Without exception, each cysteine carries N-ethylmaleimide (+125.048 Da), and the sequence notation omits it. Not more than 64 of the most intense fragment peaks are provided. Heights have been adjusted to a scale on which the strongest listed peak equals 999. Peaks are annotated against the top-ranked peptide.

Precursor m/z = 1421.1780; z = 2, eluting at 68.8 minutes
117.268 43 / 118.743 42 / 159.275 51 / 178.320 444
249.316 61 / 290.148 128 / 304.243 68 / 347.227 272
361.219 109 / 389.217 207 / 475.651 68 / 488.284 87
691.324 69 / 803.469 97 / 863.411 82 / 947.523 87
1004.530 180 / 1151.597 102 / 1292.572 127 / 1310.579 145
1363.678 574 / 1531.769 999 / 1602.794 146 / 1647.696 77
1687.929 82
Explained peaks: 347.227 (y3 +SLK), 947.523 (y10), 1004.530 (y11 +G), 1151.597 (y12 +F), 1363.678 (y14 +PD), 1531.769 (y16 +PA), 1602.794 (y17 +A), 290.148 (b3 +AAF), 389.217 (b4 +V), 488.284 (b5 +V), 863.411 (b9), 1310.579 (b14), 1292.572 (b14-18), 361.219 (a4)
Likeliest peptide: AAFVVSSNSSSDSAPAPDFGGSSANAISLK - probable, 90%
Monoisotopic mass: 2840.3464 Da
Mass error: -1.8 ppm
Share of listed intensity explained: 75%
Bonds covered: 11 of 29
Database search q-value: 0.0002
Source protein: BY PROTMAP: gi|342320658|gb|EGU12597.1| Ribosomal processing [Rhodotorula glutinis ATCC 204091] (FGENESH: predicted gene_1.172, A0A0K3CB04)
Position in protein: 130-159
Taxon: Rhodotorula toruloides
Observed mass: 2840.341 Da
Residues the ladder does not order: A1-F3, S6-S9, S10-S13, P15-A16, P17-D18, G21-I27, S28-K30

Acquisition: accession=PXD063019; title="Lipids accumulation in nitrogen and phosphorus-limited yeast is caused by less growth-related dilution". Organisms in this study: Yarrowia lipolytica and Rhodotorula toruloides. Sample details: strain: IFO0880; material: cells; method: label-free data-dependent acquisition, Orbitrap Fusion Lumos. Proteolysis was carried out with trypsin. Fragmented using HCD.